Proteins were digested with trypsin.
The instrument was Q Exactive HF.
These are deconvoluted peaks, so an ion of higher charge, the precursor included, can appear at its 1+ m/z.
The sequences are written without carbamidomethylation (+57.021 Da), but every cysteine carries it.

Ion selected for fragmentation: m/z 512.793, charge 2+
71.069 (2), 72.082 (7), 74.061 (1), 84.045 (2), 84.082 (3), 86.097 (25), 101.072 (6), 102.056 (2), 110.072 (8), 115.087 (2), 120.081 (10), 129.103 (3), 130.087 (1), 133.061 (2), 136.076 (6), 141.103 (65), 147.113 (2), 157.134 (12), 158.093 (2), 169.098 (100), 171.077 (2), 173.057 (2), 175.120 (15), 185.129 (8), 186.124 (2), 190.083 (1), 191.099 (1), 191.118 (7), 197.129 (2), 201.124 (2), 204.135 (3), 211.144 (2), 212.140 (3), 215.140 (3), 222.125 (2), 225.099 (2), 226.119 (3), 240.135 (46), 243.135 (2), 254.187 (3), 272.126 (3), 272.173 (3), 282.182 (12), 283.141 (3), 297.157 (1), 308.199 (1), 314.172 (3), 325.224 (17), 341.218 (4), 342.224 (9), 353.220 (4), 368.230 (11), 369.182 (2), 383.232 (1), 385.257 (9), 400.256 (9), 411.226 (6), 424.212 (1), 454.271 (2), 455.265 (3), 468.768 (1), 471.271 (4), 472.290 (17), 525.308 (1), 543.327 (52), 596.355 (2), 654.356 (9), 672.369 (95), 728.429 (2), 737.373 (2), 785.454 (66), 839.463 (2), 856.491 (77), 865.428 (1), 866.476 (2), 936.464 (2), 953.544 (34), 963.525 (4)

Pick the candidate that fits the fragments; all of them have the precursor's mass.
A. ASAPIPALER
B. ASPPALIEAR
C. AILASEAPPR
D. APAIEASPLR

The answer is D.

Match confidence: 99%
Fragment ions: immonium E-H2O (84.045), immonium L/I (86.097), immonium E (102.056), a2+ (141.103), internal AI-CO (157.134), y1-NH3+ (158.093), b2+ (169.098), y1+ (175.120), internal AI (185.129), internal PL (211.144), a3+ (212.140), internal IE-CO (215.140), b3-H2O+ (222.125), b3+ (240.135), internal IE (243.135), internal PAI (282.182), internal AIE (314.172), a4+ (325.224), b4+ (353.220), y3-NH3+ (368.230), y3+ (385.257), internal PAIE (411.226), y4-NH3+ (455.265), y9-NH3++ (468.768), y4+ (472.290), y5+ (543.327), y6-H2O+ (654.356), y6+ (672.369), y7+ (785.454), y8-NH3+ (839.463), y8+ (856.491), y9+ (953.544)